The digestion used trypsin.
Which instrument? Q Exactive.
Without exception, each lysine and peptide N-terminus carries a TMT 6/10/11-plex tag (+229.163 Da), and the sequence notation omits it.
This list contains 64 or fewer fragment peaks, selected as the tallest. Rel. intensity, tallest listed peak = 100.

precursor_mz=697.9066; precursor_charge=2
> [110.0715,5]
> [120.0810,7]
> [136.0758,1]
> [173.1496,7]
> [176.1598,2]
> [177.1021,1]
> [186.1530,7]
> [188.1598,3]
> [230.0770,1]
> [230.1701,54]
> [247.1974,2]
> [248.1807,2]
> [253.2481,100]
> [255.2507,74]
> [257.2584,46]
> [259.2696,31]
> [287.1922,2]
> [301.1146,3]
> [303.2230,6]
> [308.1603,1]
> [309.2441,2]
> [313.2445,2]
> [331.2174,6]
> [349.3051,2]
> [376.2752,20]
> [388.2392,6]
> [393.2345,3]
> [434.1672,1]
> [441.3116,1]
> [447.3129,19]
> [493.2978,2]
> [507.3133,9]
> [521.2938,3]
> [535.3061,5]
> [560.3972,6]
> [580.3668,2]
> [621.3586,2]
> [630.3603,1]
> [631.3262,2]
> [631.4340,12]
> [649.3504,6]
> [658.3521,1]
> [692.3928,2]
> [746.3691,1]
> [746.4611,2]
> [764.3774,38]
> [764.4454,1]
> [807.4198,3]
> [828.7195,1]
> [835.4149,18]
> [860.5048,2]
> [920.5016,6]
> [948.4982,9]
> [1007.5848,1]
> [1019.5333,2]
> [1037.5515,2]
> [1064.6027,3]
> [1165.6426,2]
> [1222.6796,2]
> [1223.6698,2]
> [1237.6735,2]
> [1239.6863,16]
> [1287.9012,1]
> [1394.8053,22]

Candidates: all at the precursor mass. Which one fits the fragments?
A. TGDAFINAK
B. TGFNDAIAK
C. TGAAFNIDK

Answer: B
Series b and y, matched ions: 8 for A, 15 for B and 6 for C.

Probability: 99%
Matched peaks: whole tag at 230.17, b5 at 764.38, parent at 1394.81, y1 at 376.28, y2 at 447.31, b6 at 835.41, y4 at 631.43, b7 at 948.50, a3 at 507.31, imm. F at 120.08, y3 at 560.40, b1 at 331.22, b2 at 388.24, a7 at 920.50, b4 at 649.35, a1 at 303.22, b3 at 535.31, y8 at 1064.60, a6 at 807.42, internal NDA at 301.11, y5 at 746.46, y6 at 860.50, b8 at 1019.53, a4 at 621.36, b5-H2O at 746.37, internal GFND at 434.17